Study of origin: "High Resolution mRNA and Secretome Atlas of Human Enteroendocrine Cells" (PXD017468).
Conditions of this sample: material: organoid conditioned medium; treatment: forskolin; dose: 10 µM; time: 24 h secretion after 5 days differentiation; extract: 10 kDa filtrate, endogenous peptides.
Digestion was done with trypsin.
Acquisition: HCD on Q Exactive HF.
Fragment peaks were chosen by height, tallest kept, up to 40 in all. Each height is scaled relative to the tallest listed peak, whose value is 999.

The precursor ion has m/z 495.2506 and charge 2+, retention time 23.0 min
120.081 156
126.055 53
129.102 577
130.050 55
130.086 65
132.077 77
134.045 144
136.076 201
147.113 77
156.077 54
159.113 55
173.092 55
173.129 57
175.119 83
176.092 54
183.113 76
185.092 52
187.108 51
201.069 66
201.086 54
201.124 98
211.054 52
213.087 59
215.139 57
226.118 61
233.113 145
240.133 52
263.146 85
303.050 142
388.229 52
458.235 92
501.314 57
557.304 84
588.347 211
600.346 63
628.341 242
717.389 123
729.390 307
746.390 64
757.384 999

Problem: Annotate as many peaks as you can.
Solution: 757.384 b7, 729.390 a7, 628.341 b6, 233.113 y2, 134.045 y1, 458.235 b4, 557.304 b5, 600.346 a6, 159.113 a2, 187.108 b2

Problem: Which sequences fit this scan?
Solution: SVRDVAEVD
ID confidence: 99%